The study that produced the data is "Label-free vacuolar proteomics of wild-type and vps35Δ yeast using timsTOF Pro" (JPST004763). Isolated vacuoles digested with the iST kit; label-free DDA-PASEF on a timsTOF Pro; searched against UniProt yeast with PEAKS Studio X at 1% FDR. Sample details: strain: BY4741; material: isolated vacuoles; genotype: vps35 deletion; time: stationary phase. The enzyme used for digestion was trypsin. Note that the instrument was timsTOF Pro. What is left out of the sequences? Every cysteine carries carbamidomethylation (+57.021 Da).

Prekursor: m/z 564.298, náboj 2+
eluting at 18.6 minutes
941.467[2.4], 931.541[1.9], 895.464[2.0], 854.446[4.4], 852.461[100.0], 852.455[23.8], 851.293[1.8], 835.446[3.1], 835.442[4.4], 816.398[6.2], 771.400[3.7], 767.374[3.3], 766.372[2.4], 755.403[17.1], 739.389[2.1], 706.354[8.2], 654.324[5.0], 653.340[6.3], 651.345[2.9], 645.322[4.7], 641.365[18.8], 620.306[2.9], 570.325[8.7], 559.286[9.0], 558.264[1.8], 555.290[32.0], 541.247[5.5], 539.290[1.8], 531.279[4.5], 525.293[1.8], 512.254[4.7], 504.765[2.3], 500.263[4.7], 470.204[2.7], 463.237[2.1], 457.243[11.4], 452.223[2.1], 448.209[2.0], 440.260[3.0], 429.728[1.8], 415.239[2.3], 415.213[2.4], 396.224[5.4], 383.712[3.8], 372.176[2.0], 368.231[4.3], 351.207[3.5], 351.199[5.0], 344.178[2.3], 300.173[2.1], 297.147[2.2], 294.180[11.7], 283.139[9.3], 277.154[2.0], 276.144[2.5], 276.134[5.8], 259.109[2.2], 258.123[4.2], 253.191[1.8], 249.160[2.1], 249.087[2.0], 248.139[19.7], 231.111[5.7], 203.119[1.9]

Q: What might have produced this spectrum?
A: QFPNALYFK [secure]

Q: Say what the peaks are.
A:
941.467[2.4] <?>, 931.541[1.9] <?>, 895.464[2.0] <?>, 854.446[4.4] <?>, 852.461[100.0] <y7>, 852.455[23.8] <?>, 851.293[1.8] <?>, 835.446[3.1] <?>, 835.442[4.4] <y7-NH3>, 816.398[6.2] <b7-H2O>, 771.400[3.7] <?>, 767.374[3.3] <?>, 766.372[2.4] <?>, 755.403[17.1] <y6>, 739.389[2.1] <?>, 706.354[8.2] <int. PNALYF>, 654.324[5.0] <b6-NH3>, 653.340[6.3] <b6-H2O>, 651.345[2.9] <?>, 645.322[4.7] <?>, 641.365[18.8] <y5>, 620.306[2.9] <?>, 570.325[8.7] <y4>, 559.286[9.0] <int. PNALY>, 558.264[1.8] <b5>, 555.290[32.0] <prec-H2O++>, 541.247[5.5] <b5-NH3>, 539.290[1.8] <?>, 531.279[4.5] <?>, 525.293[1.8] <?>, 512.254[4.7] <?>, 504.765[2.3] <?>, 500.263[4.7] <y8++>, 470.204[2.7] <b4-NH3>, 463.237[2.1] <?>, 457.243[11.4] <y3>, 452.223[2.1] <?>, 448.209[2.0] <?>, 440.260[3.0] <?>, 429.728[1.8] <?>, 415.239[2.3] <?>, 415.213[2.4] <?>, 396.224[5.4] <int. PNAL>, 383.712[3.8] <?>, 372.176[2.0] <?>, 368.231[4.3] <?>, 351.207[3.5] <?>, 351.199[5.0] <?>, 344.178[2.3] <?>, 300.173[2.1] <?>, 297.147[2.2] <?>, 294.180[11.7] <y2>, 283.139[9.3] <int. PNA>, 277.154[2.0] <y2-NH3>, 276.144[2.5] <?>, 276.134[5.8] <b2>, 259.109[2.2] <b2-NH3>, 258.123[4.2] <b2-H2O>, 253.191[1.8] <?>, 249.160[2.1] <?>, 249.087[2.0] <?>, 248.139[19.7] <a2>, 231.111[5.7] <?>, 203.119[1.9] <?>